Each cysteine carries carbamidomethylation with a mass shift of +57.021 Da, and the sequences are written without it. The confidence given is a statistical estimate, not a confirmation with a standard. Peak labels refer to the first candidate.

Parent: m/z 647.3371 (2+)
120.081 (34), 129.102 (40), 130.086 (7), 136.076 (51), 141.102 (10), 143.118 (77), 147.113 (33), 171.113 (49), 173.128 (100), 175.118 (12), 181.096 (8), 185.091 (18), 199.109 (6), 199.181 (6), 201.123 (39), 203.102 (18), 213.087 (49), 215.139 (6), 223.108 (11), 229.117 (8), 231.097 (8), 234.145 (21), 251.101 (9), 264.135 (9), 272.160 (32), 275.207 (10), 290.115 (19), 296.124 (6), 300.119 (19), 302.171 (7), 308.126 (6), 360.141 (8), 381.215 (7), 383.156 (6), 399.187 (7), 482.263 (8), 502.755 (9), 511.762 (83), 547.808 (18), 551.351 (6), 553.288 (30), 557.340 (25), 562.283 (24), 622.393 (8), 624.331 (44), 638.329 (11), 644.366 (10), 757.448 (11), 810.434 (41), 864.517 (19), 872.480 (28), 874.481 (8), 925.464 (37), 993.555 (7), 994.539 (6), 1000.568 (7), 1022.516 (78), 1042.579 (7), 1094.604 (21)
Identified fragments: Imm-F at 120.081, y1-H2O at 129.102, y1-NH3 at 130.086, a2 at 143.118, y1 at 147.113, b2 at 171.113, internal TP-H2O at 181.096, internal PD-CO at 185.091, internal TP at 199.109, internal PD at 213.087, internal LT at 215.139, y2 at 234.145, b3 at 272.160, internal PDS at 300.119, y3 at 381.215, internal PDSV at 399.187, y4 at 482.263, y10-H2O^2 at 502.755, y10^2 at 511.762, y11^2 at 562.283, y6 at 624.331, precursor-H2O^2 at 638.329, y8 at 810.434, y9 at 925.464, y10 at 1022.516
Leading candidate: GLTPDSVAATFSK, almost certain, 99%
Mass error: -1.2 ppm
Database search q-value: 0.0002
Neutral mass: 1292.660 Da
Order not fixed by the main ion series: G1-L2, S6-V7

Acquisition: Digestion protease: trypsin. Fragmentation: HCD; instrument: Q Exactive HF.